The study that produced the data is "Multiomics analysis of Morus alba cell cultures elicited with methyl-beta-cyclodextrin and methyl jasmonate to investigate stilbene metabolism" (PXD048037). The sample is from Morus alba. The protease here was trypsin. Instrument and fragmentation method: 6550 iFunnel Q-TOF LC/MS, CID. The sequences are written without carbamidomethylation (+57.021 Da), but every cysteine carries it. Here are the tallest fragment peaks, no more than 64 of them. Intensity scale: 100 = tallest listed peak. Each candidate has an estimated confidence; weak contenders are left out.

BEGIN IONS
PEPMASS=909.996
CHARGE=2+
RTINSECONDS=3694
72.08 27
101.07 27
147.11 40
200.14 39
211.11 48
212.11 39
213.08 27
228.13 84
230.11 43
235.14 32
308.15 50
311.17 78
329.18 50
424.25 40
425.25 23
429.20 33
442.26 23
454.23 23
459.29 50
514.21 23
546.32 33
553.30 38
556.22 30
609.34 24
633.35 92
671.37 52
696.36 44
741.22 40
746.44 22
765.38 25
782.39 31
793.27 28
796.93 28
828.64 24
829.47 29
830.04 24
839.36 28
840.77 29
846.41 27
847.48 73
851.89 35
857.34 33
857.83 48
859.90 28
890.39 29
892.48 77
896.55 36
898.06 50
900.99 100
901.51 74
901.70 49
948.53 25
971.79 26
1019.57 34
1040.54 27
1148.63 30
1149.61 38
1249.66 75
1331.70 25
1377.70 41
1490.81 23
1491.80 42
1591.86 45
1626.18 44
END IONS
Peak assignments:
147.11 → y1 +K
546.32 → y5
633.35 → y6 +S
746.44 → y7 +L
847.48 → y8 +T
424.25 → y8++
948.53 → y9 +T
1019.57 → y10 +A
1148.63 → y11 +E
1249.66 → y12 +T
1377.70 → y13 +Q
1490.81 → y14 +L
1591.86 → y15 +T
228.13 → b2 +VQ
329.18 → b3 +T
442.26 → b4 +L
671.37 → b6 +QT
829.47 → y8-H2O
211.11 → b2-NH3
311.17 → b3-H2O
425.25 → b4-NH3
553.30 → b5-NH3
782.39 → b7-H2O
200.14 → a2
900.99 → parent-H2O++
230.11 → int(QT)
72.08 → imm(V)
Best hit: VQTLQTEATTLSAQVTK
P(correct): 0.99
Modified residues: none; Molecular formula: C77H135N21O29; Explained intensity: 48%; Bond coverage: 12 of 16; Measured neutral mass: 1817.977 Da; Residues the ladder does not order: V1-Q2, A13-T16